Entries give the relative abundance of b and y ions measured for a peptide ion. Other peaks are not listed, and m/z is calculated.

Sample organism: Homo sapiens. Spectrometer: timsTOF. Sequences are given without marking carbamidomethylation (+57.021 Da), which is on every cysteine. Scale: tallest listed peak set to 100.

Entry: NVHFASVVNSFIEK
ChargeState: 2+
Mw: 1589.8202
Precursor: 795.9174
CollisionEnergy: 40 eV
mz_values: [276.155, 351.178, 389.239, 498.246, 536.308, 569.283, 623.340, 656.315, 737.383, 755.383, 836.451, 854.452, 935.520, 968.495, 1022.552, 1055.527, 1093.589, 1240.657, 1377.716, 1444.722]
intensity_values: [41, 53, 49, 56, 64, 62, 38, 49, 47, 84, 39, 38, 42, 52, 25, 34, 100, 70, 22, 34]
assignment: ["y2", "b3", "y3", "b4", "y4", "b5", "y5", "b6", "y6", "b7", "y7", "b8", "y8", "b9", "y9", "b10", "y10", "y11", "y12", "b13"]

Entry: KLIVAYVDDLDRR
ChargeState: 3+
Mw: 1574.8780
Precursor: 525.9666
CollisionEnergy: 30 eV
mz_values: [242.186, 331.220, 337.683, 444.730, 454.339, 525.376, 526.262, 559.331, 561.781, 611.315, 667.857, 674.358, 688.439, 724.399, 789.385, 888.453, 1017.562, 1051.517, 1122.554, 1221.622]
intensity_values: [38, 39, 27, 34, 27, 27, 28, 34, 32, 100, 91, 37, 30, 47, 24, 40, 24, 11, 21, 24]
assignment: ["b2", "y2", "y5 2+", "y7 2+", "b4", "b5", "y8 2+", "y4", "y9 2+", "y10 2+", "y11 2+", "y5", "b6", "y12 2+", "y6", "y7", "b9", "y8", "y9", "y10"]

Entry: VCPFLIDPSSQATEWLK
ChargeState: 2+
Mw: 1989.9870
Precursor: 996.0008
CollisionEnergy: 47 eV
mz_values: [260.106, 446.276, 504.228, 617.312, 676.366, 730.396, 747.404, 962.494, 1146.579, 1261.606, 1374.690]
intensity_values: [100, 83, 52, 52, 47, 73, 64, 47, 43, 28, 63]
assignment: ["b2", "y3", "b4", "b5", "y5", "b6", "y6", "y8", "y10", "y11", "y12"]

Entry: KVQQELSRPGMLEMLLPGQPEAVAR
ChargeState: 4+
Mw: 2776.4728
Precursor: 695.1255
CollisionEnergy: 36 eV
mz_values: [321.682, 345.224, 416.262, 462.749, 484.288, 485.277, 519.291, 545.304, 613.330, 627.835, 642.357, 684.377, 726.414, 748.898, 770.416, 814.418, 827.437, 870.960, 924.490, 927.502, 969.548, 1004.540, 1037.574]
intensity_values: [35, 14, 16, 38, 8, 23, 29, 28, 8, 30, 100, 22, 52, 27, 38, 29, 21, 50, 34, 3, 6, 14, 24]
assignment: ["y6 2+", "y3", "y4", "y9 2+", "b4", "b8 2+", "y10 2+", "y5", "b5", "b11 2+", "y6", "b12 2+", "b6", "b13 2+", "y7", "b14 2+", "y8", "b15 2+", "y9", "b16 2+", "b8", "b18 2+", "y10"]

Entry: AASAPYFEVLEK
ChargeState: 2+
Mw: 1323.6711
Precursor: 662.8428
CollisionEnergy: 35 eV
mz_values: [230.114, 398.203, 488.308, 617.350, 708.335, 764.419, 927.482, 1024.535, 1095.572, 1182.604]
intensity_values: [72, 58, 8, 58, 100, 77, 38, 68, 30, 24]
assignment: ["b3", "b5", "y4", "y5", "b7", "y6", "y7", "y8", "y9", "y10"]

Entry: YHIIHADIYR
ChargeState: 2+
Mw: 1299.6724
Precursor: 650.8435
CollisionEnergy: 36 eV
mz_values: [301.130, 338.182, 414.214, 451.266, 527.298, 566.293, 637.330, 664.357, 735.394, 774.389, 850.421, 887.473, 1000.557]
intensity_values: [35, 22, 40, 27, 14, 7, 23, 8, 15, 100, 5, 40, 27]
assignment: ["b2", "y2", "b3", "y3", "b4", "y4", "y5", "b5", "b6", "y6", "b7", "y7", "y8"]

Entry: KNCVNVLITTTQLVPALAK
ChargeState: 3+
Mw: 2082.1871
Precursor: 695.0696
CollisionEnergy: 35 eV
mz_values: [308.647, 403.176, 420.271, 470.795, 471.265, 499.324, 521.789, 572.313, 598.392, 616.287, 711.476, 715.356, 828.440, 839.535, 940.583, 941.524, 1041.630, 1042.571, 1142.678]
intensity_values: [56, 53, 100, 61, 34, 98, 55, 54, 34, 39, 64, 67, 94, 52, 34, 31, 27, 23, 32]
assignment: ["b5 2+", "b3", "y8 2+", "y9 2+", "b8 2+", "y5", "b9 2+", "b10 2+", "y6", "b5", "y7", "b6", "b7", "y8", "y9", "b8", "y10", "b9", "y11"]

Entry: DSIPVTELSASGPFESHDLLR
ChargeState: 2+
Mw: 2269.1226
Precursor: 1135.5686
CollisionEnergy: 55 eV
mz_values: [316.150, 413.203, 512.271, 516.314, 613.319, 653.373, 740.405, 742.362, 855.446, 1113.569, 1257.622]
intensity_values: [54, 94, 32, 58, 83, 100, 67, 36, 73, 65, 68]
assignment: ["b3", "b4", "b5", "y4", "b6", "y5", "y6", "b7", "b8", "y9", "y11"]